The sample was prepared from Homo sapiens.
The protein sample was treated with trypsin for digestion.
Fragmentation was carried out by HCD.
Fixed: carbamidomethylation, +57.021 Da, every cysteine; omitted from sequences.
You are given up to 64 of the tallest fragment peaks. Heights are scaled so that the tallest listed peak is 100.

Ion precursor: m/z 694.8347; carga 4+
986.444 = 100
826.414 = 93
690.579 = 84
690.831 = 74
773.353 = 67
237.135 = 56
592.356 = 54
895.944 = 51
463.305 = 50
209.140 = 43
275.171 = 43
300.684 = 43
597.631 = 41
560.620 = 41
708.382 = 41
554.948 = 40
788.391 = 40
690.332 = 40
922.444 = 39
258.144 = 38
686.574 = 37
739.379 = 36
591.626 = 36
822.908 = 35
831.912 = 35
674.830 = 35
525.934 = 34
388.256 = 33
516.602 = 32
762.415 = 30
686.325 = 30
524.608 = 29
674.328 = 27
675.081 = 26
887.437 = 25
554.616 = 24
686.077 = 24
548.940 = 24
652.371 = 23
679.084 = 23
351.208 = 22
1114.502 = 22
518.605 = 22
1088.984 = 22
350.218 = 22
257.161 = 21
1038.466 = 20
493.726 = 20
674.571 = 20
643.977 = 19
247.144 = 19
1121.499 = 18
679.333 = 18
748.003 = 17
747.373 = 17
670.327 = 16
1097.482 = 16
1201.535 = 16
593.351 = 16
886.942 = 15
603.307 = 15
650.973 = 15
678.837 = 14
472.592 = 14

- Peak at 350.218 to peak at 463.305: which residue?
  The spacing comes out at 113.087. That corresponds to leucine or isoleucine (L/I), residue mass 113.084.

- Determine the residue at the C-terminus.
  K, lysine.

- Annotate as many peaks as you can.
  275.171 [y_2 +QK]; 388.256 [y_3 +I]; 739.379 [y_6 +M[+15.9949]GF]; 826.414 [y_7 +S]; 986.444 [y_8 +C]; 493.726 [y_8 2+]; 1114.502 [y_9 +Q]; 1201.535 [y_10 +S]; 1038.466 [y_17 2+]; 1088.984 [y_18 2+ +T]; 237.135 [b_2 +HV]; 350.218 [b_3 +L]; 463.305 [b_4 +I]; 300.684 [b_5 2+ +H]; 351.208 [b_6 2+ +T]; 708.382 [b_12 2+]; 472.592 [b_12 3+]; 788.391 [b_13 2+ +C]; 525.934 [b_13 3+]; 831.912 [b_14 2+ +S]; 554.948 [b_14 3+]; 895.944 [b_15 2+ +Q]; 597.631 [b_15 3+]; 650.973 [b_16 3+ +C]; 1121.499 [b_19 2+ +SM[+15.9949]G]; 748.003 [b_19 3+]; 257.161 [y_2-H2O]; 258.144 [y_2-NH3]; 762.415 [y_7-CH4SO]; 922.444 [y_8-CH4SO]; 1097.482 [y_9-NH3]; 822.908 [b_14-H2O 2+]; 886.942 [b_15-H2O 2+]; 887.437 [b_15-NH3 2+]; 209.140 [a_2]; 678.837 [parent-CH4SO 4+]; 690.332 [parent-H2O 4+]; 690.579 [parent-NH3 4+]; 679.084 [parent-CH4SO 4+ isotope]; 679.333 [parent-CH4SO 4+ 2nd isotope]; 690.831 [parent-NH3 4+ isotope]

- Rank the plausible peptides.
  * HVLIHTGERPFQCSQCSM[+15.9949]GFIQK	99%

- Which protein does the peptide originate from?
  Zinc finger protein 281 (ZNF281, Q9Y2X9), residues 279 to 301.

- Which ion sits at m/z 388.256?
  The signal at m/z 388.256 corresponds to y_3, namely the last 3 residues (IQK), charge 1+.

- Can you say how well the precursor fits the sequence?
  Using the theoretical m/z of 694.8334, one obtains an error of +1.9 ppm.

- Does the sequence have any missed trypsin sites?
  No site was missed.